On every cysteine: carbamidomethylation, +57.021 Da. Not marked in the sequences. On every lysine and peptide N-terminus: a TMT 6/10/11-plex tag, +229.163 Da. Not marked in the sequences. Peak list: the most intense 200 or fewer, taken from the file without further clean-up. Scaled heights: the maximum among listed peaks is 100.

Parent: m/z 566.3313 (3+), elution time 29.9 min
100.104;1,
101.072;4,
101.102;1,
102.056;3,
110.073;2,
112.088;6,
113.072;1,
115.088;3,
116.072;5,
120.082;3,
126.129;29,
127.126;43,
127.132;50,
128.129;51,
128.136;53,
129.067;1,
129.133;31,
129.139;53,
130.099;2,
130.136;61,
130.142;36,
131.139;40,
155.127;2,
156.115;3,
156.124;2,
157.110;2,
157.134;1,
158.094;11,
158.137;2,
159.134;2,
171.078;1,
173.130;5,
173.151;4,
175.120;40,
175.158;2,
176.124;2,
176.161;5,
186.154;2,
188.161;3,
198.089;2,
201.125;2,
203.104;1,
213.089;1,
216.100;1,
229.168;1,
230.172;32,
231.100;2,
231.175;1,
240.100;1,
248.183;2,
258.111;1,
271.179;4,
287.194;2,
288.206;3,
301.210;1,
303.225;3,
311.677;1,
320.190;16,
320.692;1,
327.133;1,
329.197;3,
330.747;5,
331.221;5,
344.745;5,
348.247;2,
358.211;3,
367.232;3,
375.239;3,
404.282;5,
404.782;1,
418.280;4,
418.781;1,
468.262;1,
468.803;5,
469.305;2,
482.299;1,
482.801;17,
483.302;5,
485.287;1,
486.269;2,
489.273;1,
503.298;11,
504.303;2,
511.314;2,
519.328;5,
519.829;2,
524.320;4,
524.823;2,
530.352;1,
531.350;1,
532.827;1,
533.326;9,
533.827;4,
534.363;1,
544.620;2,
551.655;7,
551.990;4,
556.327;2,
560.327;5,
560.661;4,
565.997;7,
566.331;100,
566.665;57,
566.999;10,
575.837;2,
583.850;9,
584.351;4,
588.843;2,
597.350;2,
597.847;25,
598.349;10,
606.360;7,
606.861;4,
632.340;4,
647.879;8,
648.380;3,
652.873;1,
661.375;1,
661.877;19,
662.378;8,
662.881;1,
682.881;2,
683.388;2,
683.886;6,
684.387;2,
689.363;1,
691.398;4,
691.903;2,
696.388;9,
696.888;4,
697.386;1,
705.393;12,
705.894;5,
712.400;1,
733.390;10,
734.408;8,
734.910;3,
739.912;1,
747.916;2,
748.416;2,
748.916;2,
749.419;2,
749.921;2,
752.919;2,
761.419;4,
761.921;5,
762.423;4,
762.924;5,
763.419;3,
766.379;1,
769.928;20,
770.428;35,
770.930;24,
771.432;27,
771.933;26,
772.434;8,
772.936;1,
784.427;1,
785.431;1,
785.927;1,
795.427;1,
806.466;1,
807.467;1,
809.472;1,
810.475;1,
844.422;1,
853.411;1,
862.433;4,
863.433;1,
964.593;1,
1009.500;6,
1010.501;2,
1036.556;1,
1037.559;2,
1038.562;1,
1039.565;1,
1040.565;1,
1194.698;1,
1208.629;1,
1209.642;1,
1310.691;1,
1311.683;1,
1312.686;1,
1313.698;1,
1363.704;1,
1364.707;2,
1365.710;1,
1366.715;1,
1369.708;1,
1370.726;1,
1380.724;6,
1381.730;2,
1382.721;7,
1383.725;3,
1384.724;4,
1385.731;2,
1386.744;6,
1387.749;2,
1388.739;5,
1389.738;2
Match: TKFETEQSLR
Estimated confidence: 99%
Modifications: only the fixed ones; Elemental formula: C69[13C]8H127N17[15N]2O23; Theoretical neutral mass: 1695.9561 Da; Mass error: +9.4 ppm; Backbone bonds with an ion: 9 of 9; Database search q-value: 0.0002; Protein match: Keratin, type I cytoskeletal 14 (Krt14, Q61781); Location: 208-217; Precursor neutral mass: 1695.972 Da
Annotated peaks: 175.120 y1, 288.206 y2, 375.239 y3, 503.298 y4, 632.340 y5, 733.390 y6, 862.433 y7, 1009.500 y8, 683.886 y9^2, 331.221 b1, 344.745 b2^2, 418.280 b3^2, 964.593 b4, 482.801 b4^2, 533.326 b5^2, 1194.698 b6, 597.847 b6^2, 661.877 b7^2, 705.393 b8^2, 157.110 y1-18, 158.094 y1-17, 271.179 y2-17, 358.211 y3-17, 485.287 y4-18, 486.269 y4-17, 844.422 y7-18, 524.320 b5-18^2, 588.843 b6-18^2, 652.873 b7-18^2, 696.388 b8-18^2, 303.225 a1, 560.327 precursor-18^3, 566.331 precursor^3, 173.130 int(SL-28), 198.089 int(QS-18), 201.125 int(SL), 203.104 int(ET-28), 213.089 int(ET-18), 216.100 int(QS), 231.100 int(ET), 240.100 int(EQ-18), 258.111 int(EQ), 101.072 imm Q, 102.056 imm E, 112.088 imm R-17, 120.082 imm F, 230.172 tag ion, 126.129 tag reporter, 127.126 tag reporter, 127.132 tag reporter, 128.129 tag reporter, 128.136 tag reporter, 129.133 tag reporter, 129.139 tag reporter, 130.136 tag reporter, 130.142 tag reporter, 131.139 tag reporter, 176.124 y1+i, 231.175 tag ion+i, 418.781 b3^2+i, 483.302 b4^2+i, 504.303 y4+i, 524.823 b5-18^2+i, 533.827 b5^2+i, 560.661 precursor-18^3+i, 566.665 precursor^3+i, 566.999 precursor^3+2i, 598.349 b6^2+i, 662.378 b7^2+i, 662.881 b7^2+2i, 684.387 y9^2+i, 696.888 b8-18^2+i, 697.386 b8-18^2+2i, 705.894 b8^2+i, 863.433 y7+i, 1010.501 y8+i

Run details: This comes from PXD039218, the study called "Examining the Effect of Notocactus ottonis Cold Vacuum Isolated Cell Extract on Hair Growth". Protease for the digest: trypsin. Acquisition: HCD on Q Exactive.